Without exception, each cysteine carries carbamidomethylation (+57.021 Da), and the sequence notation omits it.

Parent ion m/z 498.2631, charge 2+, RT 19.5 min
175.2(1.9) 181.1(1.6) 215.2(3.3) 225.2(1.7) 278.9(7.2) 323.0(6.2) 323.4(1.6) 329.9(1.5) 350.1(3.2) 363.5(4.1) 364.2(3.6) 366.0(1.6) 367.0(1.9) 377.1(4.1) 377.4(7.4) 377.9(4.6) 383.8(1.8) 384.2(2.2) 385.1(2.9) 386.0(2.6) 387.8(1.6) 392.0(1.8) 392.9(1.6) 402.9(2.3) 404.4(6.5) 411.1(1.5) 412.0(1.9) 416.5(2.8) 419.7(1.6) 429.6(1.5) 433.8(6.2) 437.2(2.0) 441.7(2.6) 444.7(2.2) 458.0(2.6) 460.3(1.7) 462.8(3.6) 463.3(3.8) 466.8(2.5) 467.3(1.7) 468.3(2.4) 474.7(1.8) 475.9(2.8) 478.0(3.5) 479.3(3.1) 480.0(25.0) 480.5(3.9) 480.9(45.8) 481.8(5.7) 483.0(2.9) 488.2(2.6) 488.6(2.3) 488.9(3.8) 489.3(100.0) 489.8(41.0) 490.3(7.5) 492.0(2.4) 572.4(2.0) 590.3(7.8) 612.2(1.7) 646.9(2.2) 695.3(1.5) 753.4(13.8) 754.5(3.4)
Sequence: EIYGETKR
Estimated confidence: 99%
PTMs: none
Chemical formula: C43H70N12O15
Error: +3.3 ppm
Cleavages seen: 4 of 7
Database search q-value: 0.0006
Observed mass: 994.512 Da
Residues the ladder does not order: E1-I2, T6-R8
Peak identities: a2 = 215.2; y3 = 404.4; b4 = 463.3; parent-H2O++ = 489.3; y5-H2O = 572.4; y5 = 590.3; y6 = 753.4; y6 iso1 = 754.5

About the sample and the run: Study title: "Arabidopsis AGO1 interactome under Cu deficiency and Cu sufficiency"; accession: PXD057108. The analysed material came from Arabidopsis thaliana. Sample conditions: strain: Col-0; material: seedlings; time: 12 days growth; extract: Strep-Tactin affinity purification of TST-AGO1 complexes. The protease used was trypsin. Mass spectrometer Orbitrap Fusion, fragmentation CID. Low-resolution MS/MS; allow 0.5 m/z on fragment masses.